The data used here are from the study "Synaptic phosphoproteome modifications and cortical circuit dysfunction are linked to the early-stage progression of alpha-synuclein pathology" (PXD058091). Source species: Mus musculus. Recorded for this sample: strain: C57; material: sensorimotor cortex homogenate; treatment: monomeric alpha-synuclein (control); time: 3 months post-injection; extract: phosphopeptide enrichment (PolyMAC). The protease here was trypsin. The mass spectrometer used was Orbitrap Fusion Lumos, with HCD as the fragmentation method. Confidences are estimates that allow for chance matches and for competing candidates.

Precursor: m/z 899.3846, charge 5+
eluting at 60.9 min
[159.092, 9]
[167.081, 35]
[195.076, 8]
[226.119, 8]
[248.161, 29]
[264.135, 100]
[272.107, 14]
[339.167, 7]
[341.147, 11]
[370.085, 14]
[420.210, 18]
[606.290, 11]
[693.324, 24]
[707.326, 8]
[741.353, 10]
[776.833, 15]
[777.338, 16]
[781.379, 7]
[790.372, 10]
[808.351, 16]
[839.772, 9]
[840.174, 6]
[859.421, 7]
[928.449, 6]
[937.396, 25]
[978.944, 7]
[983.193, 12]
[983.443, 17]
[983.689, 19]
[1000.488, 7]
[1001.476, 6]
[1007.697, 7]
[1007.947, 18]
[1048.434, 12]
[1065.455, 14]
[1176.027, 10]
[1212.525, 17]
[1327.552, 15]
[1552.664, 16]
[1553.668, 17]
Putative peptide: MAS[+79.9663]PPPSGPPSAAHTPFHQS[+79.9663]PVEEKSEPQDFQEDSWGDTK
Est. probability: 45%
Next best: MAS[+79.9663]PPPSGPPSAAHT[+79.9663]PFHQSPVEEKSEPQDFQEDSWGDTK - 25%; MAS[+79.9663]PPPSGPPS[+79.9663]AAHTPFHQSPVEEKSEPQDFQEDSWGDTK - 10%
Positional isomers that this scan does not fully resolve.
Protein match: Microtubule-associated protein 1A (Map1a, Q9QYR6); Residues: 989-1028
Explained peaks for the leading candidate: imm. W = 159.092, int. PQ = 226.119, y2 = 248.161, b3-H3PO4 = 272.107, int. PPSG = 339.167, int. PQD = 341.147, b3 = 370.085, y4 = 420.210, y5 = 606.290, y6 = 693.324, b8-H3PO4 = 707.326, y13++ = 776.833, y13++ isotope = 777.338, y7 = 808.351, y8 = 937.396, y9-NH3 = 1048.434, y9 = 1065.455, y20++ = 1176.027, y10 = 1212.525, y11 = 1327.552, y13 = 1552.664, y13 isotope = 1553.668